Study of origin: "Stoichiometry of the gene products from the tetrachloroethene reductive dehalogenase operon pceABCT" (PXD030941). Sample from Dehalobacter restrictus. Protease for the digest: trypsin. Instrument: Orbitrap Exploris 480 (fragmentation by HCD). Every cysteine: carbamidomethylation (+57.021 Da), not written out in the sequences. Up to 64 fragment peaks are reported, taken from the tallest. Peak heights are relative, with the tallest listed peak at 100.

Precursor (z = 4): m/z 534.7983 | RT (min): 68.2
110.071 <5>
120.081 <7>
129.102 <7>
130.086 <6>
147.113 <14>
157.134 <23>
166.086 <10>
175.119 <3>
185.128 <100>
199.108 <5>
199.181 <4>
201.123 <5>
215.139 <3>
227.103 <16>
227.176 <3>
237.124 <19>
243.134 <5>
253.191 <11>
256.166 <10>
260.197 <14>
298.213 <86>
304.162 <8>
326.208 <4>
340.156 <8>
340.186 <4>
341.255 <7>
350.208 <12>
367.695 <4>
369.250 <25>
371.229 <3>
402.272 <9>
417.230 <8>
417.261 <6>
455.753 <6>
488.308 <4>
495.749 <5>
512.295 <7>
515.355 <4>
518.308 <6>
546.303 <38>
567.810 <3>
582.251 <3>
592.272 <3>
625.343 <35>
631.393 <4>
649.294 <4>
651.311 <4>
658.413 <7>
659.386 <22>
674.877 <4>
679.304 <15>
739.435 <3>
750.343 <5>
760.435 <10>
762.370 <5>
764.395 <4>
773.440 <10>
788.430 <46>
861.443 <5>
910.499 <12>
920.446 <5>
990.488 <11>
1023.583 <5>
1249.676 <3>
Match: RLFELEVPEIHDGIVEIK
Confidence: 0.50
Other candidates: RLFELEVPEIHDGLVEIK, probability 0.50
Fragment ions for the leading candidate: 147.113 [y1+], 260.197 [y2+], 488.308 [y4+], 658.413 [y6+], 773.440 [y7+], 910.499 [y8+], 455.753 [y8++], 1023.583 [y9+], 512.295 [y9++], 1249.676 [y11+], 625.343 [y11++], 417.230 [y11+++], 674.877 [y12++], 417.261 [b3+], 546.303 [b4+], 659.386 [b5+], 788.430 [b6+], 129.102 [y1-H2O+], 130.086 [y1-NH3+], 371.229 [y3-H2O+], 567.810 [y10-H2O++], 518.308 [a4+], 631.393 [a5+], 760.435 [a6+], 340.186 [PEI internal], 592.272 [PEIHD internal], 649.294 [PEIHDG internal], 110.071 [imm. H], 120.081 [imm. F]
Probably co-isolated: LLGADLVGIAPYDER/3 at m/z 534.62, with 175.119 [y1+], 227.176 [b2+], 304.162 [y2+], 582.251 [y4+], 679.304 [y5+], 739.435 [b8+], 750.343 [y6+], 920.446 [y8+]